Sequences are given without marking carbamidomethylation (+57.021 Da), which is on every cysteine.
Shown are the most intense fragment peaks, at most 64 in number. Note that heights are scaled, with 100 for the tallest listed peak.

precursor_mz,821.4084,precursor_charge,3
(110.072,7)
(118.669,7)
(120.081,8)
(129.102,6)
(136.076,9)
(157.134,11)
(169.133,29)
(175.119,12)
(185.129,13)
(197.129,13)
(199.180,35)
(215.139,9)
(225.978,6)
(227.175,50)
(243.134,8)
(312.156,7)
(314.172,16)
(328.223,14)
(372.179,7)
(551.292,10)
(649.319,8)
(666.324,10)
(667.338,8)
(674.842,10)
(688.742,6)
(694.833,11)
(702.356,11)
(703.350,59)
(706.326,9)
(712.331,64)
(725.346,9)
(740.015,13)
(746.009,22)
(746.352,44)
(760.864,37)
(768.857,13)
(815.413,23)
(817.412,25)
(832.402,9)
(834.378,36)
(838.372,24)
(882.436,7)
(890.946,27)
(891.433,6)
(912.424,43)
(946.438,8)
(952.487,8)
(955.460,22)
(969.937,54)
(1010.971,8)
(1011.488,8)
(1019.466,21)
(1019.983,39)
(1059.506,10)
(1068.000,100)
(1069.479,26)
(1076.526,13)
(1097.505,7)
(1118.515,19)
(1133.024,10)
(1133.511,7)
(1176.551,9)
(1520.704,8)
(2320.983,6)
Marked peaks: y1 +R at 175.12, y4 +TFQ at 551.29, y5 +D at 666.32, y7 +GD at 838.37, y13^2 at 725.35, y14^2 +S at 768.86, y15^2 +M at 834.38, y17^2 +GV at 912.42, y18^2 +D at 969.94, y19^2 +V at 1019.47, y20^2 +P at 1068.00, y20^3 at 712.33, y21^2 +T at 1118.52, b2 +LL at 227.18, b3 +T at 328.22, y19-NH3^2 at 1010.97, a2 at 199.18, prec-H2O^3 at 815.41, internal PV-CO at 169.13, internal PV at 197.13, internal LT at 215.14, internal PVD at 312.16, imm(F) at 120.08
Rank 1: LLTPVDGVMSSGVRPN[+0.9840]GDDTFQR - 0.90
Elemental formula: C104H168N30O37S
Monoisotopic mass: 2461.1907 Da
Precursor neutral mass: 2461.203 Da

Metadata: The analysed material came from Scophthalmus maximus. The sample: material: liver lipid droplets; time: 48 hours post-injection; treatment: PBS injection (control). Digestion: trypsin. Spectra were recorded on Q Exactive HF using HCD fragmentation.